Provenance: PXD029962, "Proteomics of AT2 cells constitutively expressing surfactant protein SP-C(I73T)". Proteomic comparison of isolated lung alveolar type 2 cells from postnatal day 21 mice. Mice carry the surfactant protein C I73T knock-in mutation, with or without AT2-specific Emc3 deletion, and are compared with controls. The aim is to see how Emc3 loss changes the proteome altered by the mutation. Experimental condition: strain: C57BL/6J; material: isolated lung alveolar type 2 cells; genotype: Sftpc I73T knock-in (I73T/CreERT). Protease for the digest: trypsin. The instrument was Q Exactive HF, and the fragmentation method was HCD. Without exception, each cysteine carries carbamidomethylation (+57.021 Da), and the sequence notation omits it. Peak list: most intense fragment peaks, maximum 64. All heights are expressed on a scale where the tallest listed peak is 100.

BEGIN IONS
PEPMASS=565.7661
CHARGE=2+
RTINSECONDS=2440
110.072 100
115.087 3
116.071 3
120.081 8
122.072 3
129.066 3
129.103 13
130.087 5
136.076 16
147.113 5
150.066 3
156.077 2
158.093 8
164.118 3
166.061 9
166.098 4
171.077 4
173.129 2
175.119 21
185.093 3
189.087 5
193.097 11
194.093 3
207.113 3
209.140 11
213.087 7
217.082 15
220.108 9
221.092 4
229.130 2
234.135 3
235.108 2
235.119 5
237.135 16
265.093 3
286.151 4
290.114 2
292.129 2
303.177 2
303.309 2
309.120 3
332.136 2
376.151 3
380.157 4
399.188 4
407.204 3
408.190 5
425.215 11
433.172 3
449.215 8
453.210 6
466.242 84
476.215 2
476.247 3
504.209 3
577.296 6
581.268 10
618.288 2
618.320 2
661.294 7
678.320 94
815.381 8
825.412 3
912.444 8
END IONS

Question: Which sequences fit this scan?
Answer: TDVHPDYGAR
Chance of being right: 99%

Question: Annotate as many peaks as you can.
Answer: 110.072 imm. H | 129.066 int. GA | 136.076 imm. Y | 158.093 y1-NH3 | 175.119 y1 | 185.093 int. PD-CO | 189.087 a2 | 193.097 int. YG-CO | 209.140 int. VH-CO | 213.087 int. PD | 217.082 b2 | 221.092 int. YG | 229.130 y2-NH3 | 235.119 int. HP | 237.135 int. VH | 286.151 y3-NH3 | 292.129 int. YGA | 303.177 y3 | 376.151 int. PDY | 399.188 y7-H2O++ | 408.190 y7++ | 425.215 a4 | 433.172 int. PDYG | 449.215 y4-NH3 | 453.210 b4 | 466.242 y4 | 504.209 int. PDYGA | 581.268 y5 | 661.294 y6-NH3 | 678.320 y6 | 815.381 y7

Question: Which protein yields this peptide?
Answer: Catalase (Cat, P24270), residues 483 to 492.

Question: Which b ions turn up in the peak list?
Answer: b2 and b4.

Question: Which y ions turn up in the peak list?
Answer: y1, y3, y4, y5, y6 and y7.